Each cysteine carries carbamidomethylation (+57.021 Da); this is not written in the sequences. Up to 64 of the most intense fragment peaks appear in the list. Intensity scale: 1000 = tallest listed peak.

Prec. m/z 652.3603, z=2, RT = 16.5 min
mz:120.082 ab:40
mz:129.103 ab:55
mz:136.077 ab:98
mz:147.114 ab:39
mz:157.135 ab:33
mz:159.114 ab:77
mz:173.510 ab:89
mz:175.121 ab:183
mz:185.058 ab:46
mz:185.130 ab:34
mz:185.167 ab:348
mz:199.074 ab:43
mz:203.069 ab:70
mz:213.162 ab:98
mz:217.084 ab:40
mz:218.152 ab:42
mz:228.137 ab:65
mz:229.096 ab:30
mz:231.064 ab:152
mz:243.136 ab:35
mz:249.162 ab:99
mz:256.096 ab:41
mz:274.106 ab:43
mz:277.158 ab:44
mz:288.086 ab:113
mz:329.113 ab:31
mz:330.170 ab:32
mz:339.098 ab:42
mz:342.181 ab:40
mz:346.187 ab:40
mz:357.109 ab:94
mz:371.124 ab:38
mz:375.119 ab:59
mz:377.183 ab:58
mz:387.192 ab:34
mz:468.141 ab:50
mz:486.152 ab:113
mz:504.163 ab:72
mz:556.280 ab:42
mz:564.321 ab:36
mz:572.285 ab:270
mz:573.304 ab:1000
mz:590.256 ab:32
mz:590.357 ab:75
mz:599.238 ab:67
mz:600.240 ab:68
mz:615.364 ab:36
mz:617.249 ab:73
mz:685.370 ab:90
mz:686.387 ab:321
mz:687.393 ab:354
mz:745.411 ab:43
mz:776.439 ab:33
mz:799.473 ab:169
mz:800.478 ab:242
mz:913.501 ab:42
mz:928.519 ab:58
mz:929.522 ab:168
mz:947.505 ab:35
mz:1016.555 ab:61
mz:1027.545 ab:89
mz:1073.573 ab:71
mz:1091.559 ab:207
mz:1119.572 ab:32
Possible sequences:
1. VIGSGNWGTTIAK 85%
Modifications: none
Molecular formula: C58H94N16O18
Error: +9.8 ppm
Share of listed intensity explained: 15%
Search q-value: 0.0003
Order taken from the database: V1-I2, G3-S4, G5-N6, G8-I11
Fragment ions:
  147.114 y1
  218.152 y2
  590.357 y6
  776.439 y7
  947.505 y9
  1091.559 y11
  213.162 b2
  129.103 y1-H2O
  185.167 a2

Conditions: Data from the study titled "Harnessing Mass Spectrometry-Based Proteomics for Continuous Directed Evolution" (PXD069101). The specimen is from Saccharomyces cerevisiae. Cleavage enzyme: trypsin. Fragmented using HCD.